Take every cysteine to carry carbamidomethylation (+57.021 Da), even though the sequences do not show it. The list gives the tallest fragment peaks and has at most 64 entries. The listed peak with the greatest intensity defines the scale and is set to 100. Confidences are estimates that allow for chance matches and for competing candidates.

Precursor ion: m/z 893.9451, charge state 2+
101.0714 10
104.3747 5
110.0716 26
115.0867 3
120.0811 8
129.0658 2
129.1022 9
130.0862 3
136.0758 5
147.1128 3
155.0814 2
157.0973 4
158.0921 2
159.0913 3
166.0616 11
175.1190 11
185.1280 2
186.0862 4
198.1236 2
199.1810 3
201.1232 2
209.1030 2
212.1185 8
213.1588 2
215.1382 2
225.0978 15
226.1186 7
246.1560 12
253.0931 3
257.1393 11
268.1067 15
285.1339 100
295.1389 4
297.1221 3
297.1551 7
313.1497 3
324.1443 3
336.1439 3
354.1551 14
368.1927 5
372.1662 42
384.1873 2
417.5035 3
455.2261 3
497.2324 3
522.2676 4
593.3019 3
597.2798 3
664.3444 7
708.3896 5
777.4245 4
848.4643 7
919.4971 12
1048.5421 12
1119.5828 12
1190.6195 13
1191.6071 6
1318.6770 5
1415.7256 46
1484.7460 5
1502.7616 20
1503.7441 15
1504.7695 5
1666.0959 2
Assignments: 101.0714 (immonium Q) | 110.0716 (immonium H) | 120.0811 (immonium F) | 158.0921 (y1-NH3) | 175.1190 (y1) | 185.1280 (int AL) | 198.1236 (int PQ-CO) | 225.0978 (int HS) | 226.1186 (int PQ) | 246.1560 (y2) | 257.1393 (a2) | 285.1339 (b2) | 295.1389 (int SPQ-H2O) | 297.1551 (int PQA) | 313.1497 (int SPQ) | 354.1551 (b3-H2O) | 368.1927 (int PQAA) | 372.1662 (b3) | 384.1873 (int SPQA) | 497.2324 (int PQAAE) | 522.2676 (y4) | 593.3019 (y5) | 597.2798 (b5) | 664.3444 (y6) | 777.4245 (y7) | 848.4643 (y8) | 919.4971 (y9) | 1048.5421 (y10) | 1119.5828 (y11) | 1190.6195 (y12) | 1318.6770 (y13) | 1415.7256 (y14) | 1484.7460 (y15-H2O) | 1502.7616 (y15)
Plausible peptides:
  FHSPQAAEAALAAFEAR, probability 99%
Mods: none | Error: -2.3 ppm | Protein: Tyrosine--tRNA ligase (tyrS, Q7WFD0) | Location: 311-327

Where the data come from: Sample source (organism): Bordetella bronchiseptica. Conditions of this sample: material: cells; medium: Stainer-Scholte medium. The peptides come from proteins digested with trypsin. Instrument used: Q Exactive.